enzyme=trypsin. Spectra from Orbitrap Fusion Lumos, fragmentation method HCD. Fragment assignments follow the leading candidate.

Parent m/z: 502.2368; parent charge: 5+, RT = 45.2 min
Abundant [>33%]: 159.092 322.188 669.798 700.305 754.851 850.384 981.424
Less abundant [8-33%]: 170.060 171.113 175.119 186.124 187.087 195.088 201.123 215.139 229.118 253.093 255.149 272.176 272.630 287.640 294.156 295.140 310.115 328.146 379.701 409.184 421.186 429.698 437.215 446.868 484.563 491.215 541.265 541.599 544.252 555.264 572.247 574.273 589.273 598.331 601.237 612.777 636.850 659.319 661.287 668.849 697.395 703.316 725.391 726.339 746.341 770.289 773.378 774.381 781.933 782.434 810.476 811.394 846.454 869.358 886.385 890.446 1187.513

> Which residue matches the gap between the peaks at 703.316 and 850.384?
For a gap of 147.068, the match is phenylalanine (F), with residue mass 147.068.

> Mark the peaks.
m/z 175.12: y1 +R
m/z 322.19: y2 +F
m/z 437.22: y3 +D
m/z 574.27: y4 +H
m/z 287.64: y4 2+
m/z 703.32: y5 +E
m/z 850.38: y6 +F
m/z 981.42: y7 +M
m/z 491.22: y7 2+
m/z 555.26: y8 2+ +K
m/z 612.78: y9 2+ +D
m/z 669.80: y10 2+ +N
m/z 446.87: y10 3+
m/z 726.34: y11 2+ +L
m/z 484.56: y11 3+
m/z 754.85: y12 2+ +G
m/z 811.39: y13 2+ +I
m/z 541.27: y13 3+
m/z 294.16: b3 +VGH
m/z 409.18: b4 +D
m/z 572.25: b5 +Y
m/z 700.31: b6 +Q
m/z 886.39: b7 +W
m/z 661.29: y10-NH3 2+
m/z 746.34: y12-NH3 2+
m/z 869.36: b7-NH3
m/z 544.25: a5
m/z 171.11: int. IG
m/z 195.09: int. GH
m/z 253.09: int. HD
m/z 310.12: int. GHD
m/z 159.09: W immonium
m/z 541.60: y13 3+ isotope

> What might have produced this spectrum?
VGHDYQWIGLNDKMFEHDFR
Posterior probability: 99%

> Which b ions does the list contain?
b3, b4, b5, b6 and b7.

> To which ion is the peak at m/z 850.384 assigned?
mz=850.384; ion=y6; description=the last 6 residues (FEHDFR), charge 1+

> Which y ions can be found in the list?
y1, y2, y3, y4, y5, y6, y7, y8, y9, y10, y11, y12 and y13.

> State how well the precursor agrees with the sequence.
That is an error of -0.5 ppm, since the calculated m/z is 502.2370.